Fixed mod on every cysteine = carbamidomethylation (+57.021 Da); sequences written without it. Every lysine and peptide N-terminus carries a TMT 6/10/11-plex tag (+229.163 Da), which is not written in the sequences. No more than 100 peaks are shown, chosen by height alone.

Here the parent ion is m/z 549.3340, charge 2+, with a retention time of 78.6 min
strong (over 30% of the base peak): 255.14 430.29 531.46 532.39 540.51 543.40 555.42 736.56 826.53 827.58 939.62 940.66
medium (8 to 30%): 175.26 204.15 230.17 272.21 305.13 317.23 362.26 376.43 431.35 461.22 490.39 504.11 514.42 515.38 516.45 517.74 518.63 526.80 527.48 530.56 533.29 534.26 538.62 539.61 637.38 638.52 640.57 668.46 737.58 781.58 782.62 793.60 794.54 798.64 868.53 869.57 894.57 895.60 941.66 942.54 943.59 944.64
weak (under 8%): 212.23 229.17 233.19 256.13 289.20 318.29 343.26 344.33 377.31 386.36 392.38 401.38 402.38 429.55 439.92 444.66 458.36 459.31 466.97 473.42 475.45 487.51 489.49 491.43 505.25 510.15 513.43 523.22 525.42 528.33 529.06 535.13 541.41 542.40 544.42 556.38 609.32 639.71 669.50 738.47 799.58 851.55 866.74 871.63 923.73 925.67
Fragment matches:
175.26 y1+ +R
272.21 y2+ +P
458.36 y3+ +W
555.42 y4+ +P
668.46 y5+ +L
781.58 y6+ +L
317.23 b1+ +S
430.29 b2+ +L
543.40 b3+ +L
640.57 b4+ +P
826.53 b5+ +W
923.73 b6+ +P
255.14 y2-NH3+
525.42 b3-H2O+
289.20 a1+
402.38 a2+
515.38 a3+
540.51 precursor-H2O++
431.35 b2+ iso1
544.42 b3+ iso1
556.38 y4+ iso1
669.50 y5+ iso1
782.62 y6+ iso1
827.58 b5+ iso1
Peptide: SLLPWPR (very likely, 90%)
Elemental formula: C50[13C]4H85N12[15N]O11; Calculated mass: 1096.6596 Da; Bond coverage: 6 of 6; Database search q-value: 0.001; Species: Synechococcus elongatus

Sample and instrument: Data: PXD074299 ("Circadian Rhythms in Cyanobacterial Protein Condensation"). Material from Synechococcus elongatus PCC 7942 = FACHB-805 was analysed. Sample conditions: strain: PCC 7942; time: dusk; extract: soluble supernatant fraction. Digestion of the proteins employed trypsin. Note that the data were acquired on Orbitrap Fusion Lumos with CID fragmentation. Expect fragment mass errors of up to 0.5 m/z.